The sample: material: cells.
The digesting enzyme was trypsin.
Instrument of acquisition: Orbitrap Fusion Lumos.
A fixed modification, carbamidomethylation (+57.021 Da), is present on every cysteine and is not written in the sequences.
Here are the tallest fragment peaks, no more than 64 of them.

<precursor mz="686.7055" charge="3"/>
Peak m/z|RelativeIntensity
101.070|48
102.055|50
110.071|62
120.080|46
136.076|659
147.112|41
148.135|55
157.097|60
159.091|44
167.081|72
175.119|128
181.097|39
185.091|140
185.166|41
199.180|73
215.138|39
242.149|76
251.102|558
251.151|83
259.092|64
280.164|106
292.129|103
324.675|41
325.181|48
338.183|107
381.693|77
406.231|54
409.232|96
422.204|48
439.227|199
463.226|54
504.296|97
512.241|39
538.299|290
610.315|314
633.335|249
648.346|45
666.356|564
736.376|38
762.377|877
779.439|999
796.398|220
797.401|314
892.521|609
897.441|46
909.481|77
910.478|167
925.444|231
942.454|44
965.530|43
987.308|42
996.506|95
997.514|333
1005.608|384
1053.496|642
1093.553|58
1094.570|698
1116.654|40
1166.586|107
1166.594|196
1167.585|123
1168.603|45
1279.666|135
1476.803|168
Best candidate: HLGPVEEYQLLLQVTYR
Probability: 0.99
Next best: none in contention
Mods: none; Molecular formula: C95H148N24O27; Share of listed intensity explained: 62%; Backbone bonds with an ion: 13 of 16; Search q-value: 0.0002; Residues the ladder does not order: H1-L2, G3-V5
Fragment ions: immonium Q = 101.070, immonium E = 102.055, immonium H = 110.071, immonium Y = 136.076, y1 = 175.119, QL internal = 242.149, b2 = 251.151, EE internal = 259.092, YQ internal = 292.129, y5-H2O 2+ = 324.675, y2 = 338.183, b7 2+ = 381.693, y3-NH3 = 422.204, y3 = 439.227, b8 2+ = 463.226, b5 = 504.296, y4 = 538.299, b6 = 633.335, y5-H2O = 648.346, y5 = 666.356, b7 = 762.377, y6 = 779.439, y7 = 892.521, a8 = 897.441, b8 = 925.444, y8 = 1005.608, b9 = 1053.496, y9-NH3 = 1116.654, b10 = 1166.586, b10 isotope = 1167.585, b11 = 1279.666